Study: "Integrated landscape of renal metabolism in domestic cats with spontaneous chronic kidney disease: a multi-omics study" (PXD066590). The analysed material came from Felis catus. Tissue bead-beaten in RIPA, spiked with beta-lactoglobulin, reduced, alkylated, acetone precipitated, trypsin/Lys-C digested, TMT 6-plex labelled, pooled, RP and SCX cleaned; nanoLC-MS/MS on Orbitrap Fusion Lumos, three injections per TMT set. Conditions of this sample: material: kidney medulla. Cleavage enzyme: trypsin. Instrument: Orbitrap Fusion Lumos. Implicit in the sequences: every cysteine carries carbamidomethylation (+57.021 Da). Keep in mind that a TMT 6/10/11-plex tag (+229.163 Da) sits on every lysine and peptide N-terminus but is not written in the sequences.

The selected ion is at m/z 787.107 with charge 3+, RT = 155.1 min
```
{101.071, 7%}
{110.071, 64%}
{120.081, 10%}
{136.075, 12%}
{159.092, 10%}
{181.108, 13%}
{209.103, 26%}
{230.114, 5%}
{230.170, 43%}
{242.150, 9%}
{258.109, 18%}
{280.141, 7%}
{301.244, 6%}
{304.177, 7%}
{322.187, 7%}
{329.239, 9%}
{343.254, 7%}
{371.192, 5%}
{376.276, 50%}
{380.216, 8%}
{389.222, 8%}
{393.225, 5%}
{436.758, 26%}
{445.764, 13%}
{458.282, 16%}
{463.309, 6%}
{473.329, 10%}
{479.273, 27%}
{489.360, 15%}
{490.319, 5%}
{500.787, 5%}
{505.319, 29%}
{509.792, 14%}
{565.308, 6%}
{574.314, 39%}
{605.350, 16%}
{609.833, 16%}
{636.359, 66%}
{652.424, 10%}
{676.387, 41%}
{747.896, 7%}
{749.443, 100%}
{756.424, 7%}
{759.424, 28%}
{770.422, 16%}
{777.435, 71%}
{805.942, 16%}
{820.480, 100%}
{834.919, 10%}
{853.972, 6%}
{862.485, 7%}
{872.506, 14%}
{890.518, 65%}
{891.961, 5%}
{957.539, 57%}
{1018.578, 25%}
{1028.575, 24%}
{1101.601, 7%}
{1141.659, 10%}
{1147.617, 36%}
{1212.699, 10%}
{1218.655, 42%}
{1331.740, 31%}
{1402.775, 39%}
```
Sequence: VEFATLQEALAHALMEK (prob. 99%)
Mods: only the fixed ones | Molecular formula: C101[13C]8H177N23[15N]2O30S | Theoretical neutral mass: 2358.3023 Da | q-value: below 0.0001 | From protein: Nuclear mitotic apparatus protein 1 N-terminal hook domain-containing protein (NUMA1, A0ABI8A9V2) | Position in protein: 1042-1058 | Neutral mass: 2358.299 Da | Residues the ladder does not order: none
Fragment matches: 376.276 y1, 505.319 y2, 636.359 y3, 749.443 y4, 820.480 y5, 957.539 y6, 479.273 y6 2+, 1028.575 y7, 1141.659 y8, 1212.699 y9, 329.239 b1, 458.282 b2, 605.350 b3, 676.387 b4, 777.435 b5, 890.518 b6, 1018.578 b7, 1147.617 b8, 1218.655 b9, 1331.740 b10, 1402.775 b11, 770.422 b12 2+, 805.942 b13 2+, 862.485 b14 2+, 759.424 b5-H2O, 872.506 b6-H2O, 853.972 b14-NH3 2+, 301.244 a1, 181.108 internal-AH-CO, 209.103 internal-AH, 230.114 internal-QE-CO, 242.150 internal-LQ, 258.109 internal-QE, 280.141 internal-AHA, 322.187 internal-LAH, 371.192 internal-LQE, 393.225 internal-ALAH, 101.071 immonium Q, 110.071 immonium H, 120.081 immonium F, 230.170 whole tag